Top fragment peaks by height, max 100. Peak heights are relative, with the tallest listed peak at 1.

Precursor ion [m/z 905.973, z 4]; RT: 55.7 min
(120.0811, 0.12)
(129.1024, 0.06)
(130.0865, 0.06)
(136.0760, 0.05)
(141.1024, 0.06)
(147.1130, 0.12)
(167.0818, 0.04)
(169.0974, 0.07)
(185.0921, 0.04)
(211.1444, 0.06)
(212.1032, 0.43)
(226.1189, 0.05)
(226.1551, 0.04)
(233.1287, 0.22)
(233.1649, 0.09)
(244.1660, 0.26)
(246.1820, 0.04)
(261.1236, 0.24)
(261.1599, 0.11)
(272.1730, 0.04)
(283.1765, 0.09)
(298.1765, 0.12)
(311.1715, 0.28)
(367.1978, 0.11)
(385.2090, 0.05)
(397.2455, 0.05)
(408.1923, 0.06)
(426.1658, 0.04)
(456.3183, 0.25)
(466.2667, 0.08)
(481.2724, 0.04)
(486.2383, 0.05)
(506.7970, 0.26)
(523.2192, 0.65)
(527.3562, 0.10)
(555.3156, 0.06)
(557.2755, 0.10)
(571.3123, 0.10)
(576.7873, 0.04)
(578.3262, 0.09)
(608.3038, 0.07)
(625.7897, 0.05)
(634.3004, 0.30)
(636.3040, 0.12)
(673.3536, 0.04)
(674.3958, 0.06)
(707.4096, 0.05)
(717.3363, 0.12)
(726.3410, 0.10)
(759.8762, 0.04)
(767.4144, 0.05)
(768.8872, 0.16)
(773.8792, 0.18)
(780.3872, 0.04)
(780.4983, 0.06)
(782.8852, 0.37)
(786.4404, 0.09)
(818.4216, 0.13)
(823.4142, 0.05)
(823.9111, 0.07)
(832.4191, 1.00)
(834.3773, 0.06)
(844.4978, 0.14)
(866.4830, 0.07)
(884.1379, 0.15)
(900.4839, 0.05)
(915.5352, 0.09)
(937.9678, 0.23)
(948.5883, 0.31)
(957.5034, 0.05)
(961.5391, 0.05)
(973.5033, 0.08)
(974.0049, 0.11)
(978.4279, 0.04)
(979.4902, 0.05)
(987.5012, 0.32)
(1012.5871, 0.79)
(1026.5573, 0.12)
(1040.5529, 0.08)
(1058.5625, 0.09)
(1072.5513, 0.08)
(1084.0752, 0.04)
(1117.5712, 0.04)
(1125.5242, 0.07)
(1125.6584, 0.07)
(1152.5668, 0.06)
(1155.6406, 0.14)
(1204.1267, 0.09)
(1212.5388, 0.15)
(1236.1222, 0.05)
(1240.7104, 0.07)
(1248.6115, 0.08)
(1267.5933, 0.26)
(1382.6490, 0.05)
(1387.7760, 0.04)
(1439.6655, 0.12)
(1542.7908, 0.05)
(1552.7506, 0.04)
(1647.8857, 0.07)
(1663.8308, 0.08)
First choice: RQGPPHINHDDPSLVPNVPYFDLPAGLM(+15.99)APLVK
Estimated probability: 99%
Alternatives: none in contention
Modifications: oxidation on M28 | Theoretical neutral mass: 3619.8610 Da | Cleavages seen: 20 of 32 | Organism: Homo sapiens | Stretches of unproven order: R1-H6, H9-D10, P12-S13, P16-N17, P19-Y20, F21-D22, G26-L27, P30-L31
Peak assignments: 120.0811 = immonium F; 129.1024 = y1-18; 130.0865 = y1-17; 136.0760 = immonium Y; 141.1024 = internal PA-28; 147.1130 = y1; 167.0818 = internal PS-18; 169.0974 = internal PA; 185.0921 = internal PS; 211.1444 = internal LP; 212.1032 = internal PN; 226.1189 = internal PAG; 233.1287 = internal PY-28; 246.1820 = y2; 261.1236 = internal PY; 298.1765 = internal PSL; 311.1715 = internal VPN; 385.2090 = b7-17^2+; 397.2455 = internal PSLV; 408.1923 = internal PYF; 426.1658 = internal YFD; 456.3183 = y4; 486.2383 = internal PAGLM(+15.99); 506.7970 = y10^2+; 523.2192 = internal PYFD; 527.3562 = y5; 557.2755 = internal PAGLM(+15.99)A; 576.7873 = b10^2+; 625.7897 = b11-17^2+; 634.3004 = b11^2+; 636.3040 = internal PYFDL; 673.3536 = b6; 674.3958 = y6; 717.3363 = b13-18^2+; 726.3410 = b13^2+; 773.8792 = b14-18^2+; 780.4983 = y8-64; 782.8852 = b14^2+; 786.4404 = b7; 823.4142 = b15-18^2+; 823.9111 = b15-17^2+; 832.4191 = b15^2+; 844.4978 = y8; 900.4839 = b8; 915.5352 = y9; 937.9678 = b17^2+; 948.5883 = y10-64; 987.5012 = b18^2+; 1012.5871 = y10; 1152.5668 = b10; 1248.6115 = b22^2+; 1267.5933 = b11; 1387.7760 = y13; 1647.8857 = y15; 1663.8308 = b15

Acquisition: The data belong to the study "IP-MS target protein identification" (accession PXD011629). Sample conditions: material: SDS-PAGE gel band of immunoprecipitate; treatment: immunoprecipitation with monoclonal antibody; extract: antibody pull-down, in-gel digest. Peptides were produced with trypsin as the protease. Ion dissociation was performed by HCD.